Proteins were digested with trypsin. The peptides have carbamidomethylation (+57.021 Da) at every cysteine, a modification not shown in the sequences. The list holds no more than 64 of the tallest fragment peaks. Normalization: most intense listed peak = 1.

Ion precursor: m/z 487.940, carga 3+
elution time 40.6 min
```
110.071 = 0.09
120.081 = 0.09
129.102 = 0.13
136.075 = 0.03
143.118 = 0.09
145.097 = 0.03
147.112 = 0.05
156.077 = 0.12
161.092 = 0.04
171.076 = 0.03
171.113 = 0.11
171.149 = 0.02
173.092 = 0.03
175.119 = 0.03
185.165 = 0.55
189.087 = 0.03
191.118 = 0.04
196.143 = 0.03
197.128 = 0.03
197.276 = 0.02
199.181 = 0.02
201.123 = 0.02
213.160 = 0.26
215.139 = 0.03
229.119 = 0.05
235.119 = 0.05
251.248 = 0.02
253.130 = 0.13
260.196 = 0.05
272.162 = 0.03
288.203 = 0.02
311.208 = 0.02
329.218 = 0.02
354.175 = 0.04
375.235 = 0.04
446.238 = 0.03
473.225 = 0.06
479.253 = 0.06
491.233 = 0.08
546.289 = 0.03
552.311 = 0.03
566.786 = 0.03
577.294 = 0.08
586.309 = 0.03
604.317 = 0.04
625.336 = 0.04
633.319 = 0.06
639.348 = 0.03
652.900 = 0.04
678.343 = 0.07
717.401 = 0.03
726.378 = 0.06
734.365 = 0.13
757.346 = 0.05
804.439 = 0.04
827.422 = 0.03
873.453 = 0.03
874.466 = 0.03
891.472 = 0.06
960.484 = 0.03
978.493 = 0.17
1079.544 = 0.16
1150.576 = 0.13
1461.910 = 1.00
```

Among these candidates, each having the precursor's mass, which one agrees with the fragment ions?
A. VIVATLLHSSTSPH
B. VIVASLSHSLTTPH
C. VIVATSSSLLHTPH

It is C, VIVATSSSLLHTPH. Matched b and y ion counts: 7 for A, 7 for B and 14 for C.

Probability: 99%
Fragment ions: 156.077 (y1), 253.130 (y2), 354.175 (y3), 491.233 (y4), 604.317 (y5), 717.401 (y6), 804.439 (y7), 891.472 (y8), 446.238 (y8++), 978.493 (y9), 1079.544 (y10), 1150.576 (y11), 625.336 (y12++), 213.160 (b2), 235.119 (y2-H2O), 473.225 (y4-H2O), 586.309 (y5-H2O), 873.453 (y8-H2O), 960.484 (y9-H2O), 566.786 (y11-H2O++), 185.165 (a2), 143.118 (internal VA-CO), 145.097 (internal AT-CO), 161.092 (internal TS-CO), 171.076 (internal TS-H2O), 171.113 (internal VA), 173.092 (internal AT), 189.087 (internal TS), 201.123 (internal SL), 272.162 (internal VAT), 110.071 (immonium H)